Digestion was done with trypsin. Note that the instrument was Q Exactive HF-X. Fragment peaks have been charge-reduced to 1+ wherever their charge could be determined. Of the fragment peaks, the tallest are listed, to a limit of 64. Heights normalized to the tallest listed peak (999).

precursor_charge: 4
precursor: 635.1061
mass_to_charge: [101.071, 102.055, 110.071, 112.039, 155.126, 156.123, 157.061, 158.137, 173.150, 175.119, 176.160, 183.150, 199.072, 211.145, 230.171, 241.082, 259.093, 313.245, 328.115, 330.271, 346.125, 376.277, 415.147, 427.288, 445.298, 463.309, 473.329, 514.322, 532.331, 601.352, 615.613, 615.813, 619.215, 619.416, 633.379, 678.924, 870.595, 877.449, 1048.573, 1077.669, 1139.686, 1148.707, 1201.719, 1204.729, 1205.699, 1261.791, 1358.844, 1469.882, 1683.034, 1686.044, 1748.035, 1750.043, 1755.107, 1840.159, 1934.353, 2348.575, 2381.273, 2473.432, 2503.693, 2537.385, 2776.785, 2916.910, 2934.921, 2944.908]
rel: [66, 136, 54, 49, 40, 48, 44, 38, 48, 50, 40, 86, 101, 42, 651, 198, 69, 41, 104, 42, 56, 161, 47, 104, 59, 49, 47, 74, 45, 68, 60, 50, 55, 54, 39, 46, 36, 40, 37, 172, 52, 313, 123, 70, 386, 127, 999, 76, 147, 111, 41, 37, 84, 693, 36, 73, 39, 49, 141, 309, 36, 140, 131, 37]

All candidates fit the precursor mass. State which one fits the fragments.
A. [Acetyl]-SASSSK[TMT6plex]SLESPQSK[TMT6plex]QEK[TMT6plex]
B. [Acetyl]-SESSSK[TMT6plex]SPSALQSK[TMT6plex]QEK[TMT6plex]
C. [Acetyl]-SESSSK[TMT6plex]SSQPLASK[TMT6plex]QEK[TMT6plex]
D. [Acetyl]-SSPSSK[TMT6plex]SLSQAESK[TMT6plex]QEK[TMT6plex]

C, which is [Acetyl]-SESSSK[TMT6plex]SSQPLASK[TMT6plex]QEK[TMT6plex].

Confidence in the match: 0.99
Peak annotations: {"101.071": "Q immonium", "102.055": "a1", "230.171": "intact tag", "241.082": "b2-H2O", "259.093": "b2", "328.115": "b3-H2O", "346.125": "b3", "376.277": "y1", "415.147": "b4-H2O", "514.322": "internal SSK[TMT6plex]-H2O", "532.331": "internal SSK[TMT6plex]", "633.379": "y3", "877.449": "b6", "1077.669": "y5", "1148.707": "y6", "1261.791": "y7", "1358.844": "y8", "1469.882": "y9-NH3"}